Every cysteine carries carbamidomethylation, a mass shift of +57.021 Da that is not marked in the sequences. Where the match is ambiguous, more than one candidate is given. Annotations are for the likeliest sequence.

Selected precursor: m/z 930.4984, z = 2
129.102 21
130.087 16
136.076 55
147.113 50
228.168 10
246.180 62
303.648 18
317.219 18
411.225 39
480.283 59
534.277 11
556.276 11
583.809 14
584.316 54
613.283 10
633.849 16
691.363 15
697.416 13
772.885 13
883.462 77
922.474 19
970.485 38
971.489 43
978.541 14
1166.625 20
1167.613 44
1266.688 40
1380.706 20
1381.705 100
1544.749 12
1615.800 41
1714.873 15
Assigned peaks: y1-H2O = 129.102 | y1-NH3 = 130.087 | immonium Y = 136.076 | y1 = 147.113 | y2-H2O = 228.168 | y2 = 246.180 | y3 = 317.219 | internal PVVD = 411.225 | y4 = 480.283 | b10²⁺ = 534.277 | b11²⁺ = 583.809 | b5 = 584.316 | b8 = 883.462 | b9 = 970.485 | b9+i = 971.489 | b11 = 1166.625 | b13 = 1380.706
Matches: {"RVQAELADSPVVDYAVK": "99%"}
PTMs: none | Calculated monoisotopic mass: 1858.9789 Da | Explained intensity: 62% | Backbone bonds with an ion: 9 of 16 | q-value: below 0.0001 | Observed mass: 1858.982 Da | Residues the ladder does not order: R1-E5, L6-D8, V12-D13

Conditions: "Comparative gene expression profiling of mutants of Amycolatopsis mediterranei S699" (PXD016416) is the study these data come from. This sample is of Amycolatopsis mediterranei S699 origin. Sample details: material: cells. The proteins underwent trypsin digestion. The instrument was Q Exactive.